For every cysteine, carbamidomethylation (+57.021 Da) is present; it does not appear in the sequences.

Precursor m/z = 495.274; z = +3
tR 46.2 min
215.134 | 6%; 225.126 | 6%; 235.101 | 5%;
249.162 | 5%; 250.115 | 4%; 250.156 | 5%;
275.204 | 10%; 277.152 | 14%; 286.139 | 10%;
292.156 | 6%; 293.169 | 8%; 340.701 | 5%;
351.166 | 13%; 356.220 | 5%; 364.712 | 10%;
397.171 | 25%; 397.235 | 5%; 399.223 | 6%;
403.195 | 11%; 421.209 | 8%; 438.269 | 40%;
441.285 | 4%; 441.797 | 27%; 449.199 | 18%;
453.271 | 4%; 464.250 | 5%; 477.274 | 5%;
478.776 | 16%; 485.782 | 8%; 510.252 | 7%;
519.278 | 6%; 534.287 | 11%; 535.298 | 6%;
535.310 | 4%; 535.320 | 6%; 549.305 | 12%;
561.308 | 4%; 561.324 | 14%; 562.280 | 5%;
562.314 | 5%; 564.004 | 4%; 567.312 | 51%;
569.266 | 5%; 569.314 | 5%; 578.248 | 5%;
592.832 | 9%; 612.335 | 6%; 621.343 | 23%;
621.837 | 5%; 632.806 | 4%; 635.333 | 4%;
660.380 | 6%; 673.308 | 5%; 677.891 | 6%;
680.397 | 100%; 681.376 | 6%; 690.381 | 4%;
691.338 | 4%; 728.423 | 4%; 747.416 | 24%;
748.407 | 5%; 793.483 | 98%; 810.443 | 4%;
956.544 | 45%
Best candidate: ELGDLYLIEYKK (prob. 99%)
Modified residues: none | Molecular formula: C70H110N14O21 | Cleavages seen: 10 of 11 | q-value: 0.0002 | Protein: pyruvate, phosphate dikinase (NEF87_001511, A0ABY6HRP1) | Residues: 184-195 | Observed mass: 1482.800 Da
Fragment matches:
225.126,b2-H2O
249.162,internal LY-CO
275.204,y2
277.152,internal LY
286.139,internal LGD
340.701,y5^2
356.220,internal LIE
397.171,b4-H2O
399.223,internal LGDL
403.195,internal EYK-H2O
421.209,internal EYK
438.269,y3
478.776,y7^2
510.252,b5-H2O
519.278,internal YLIE
535.320,y8^2
549.305,y4-H2O
567.312,y4
592.832,y9^2
612.335,y10-H2O^2
621.343,y10^2
673.308,b6-H2O
677.891,y11^2
680.397,y5
691.338,b6
793.483,y6
956.544,y7

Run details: Species: Candidatus Lokiarchaeum ossiferum. Recorded for this sample: material: formaldehyde-crosslinked cell lysate; treatment: anti-Lokiactin antibody pull-down; extract: immunoprecipitation, on-bead digest. Peptides were produced with trypsin as the protease. The instrument was timsTOF HT.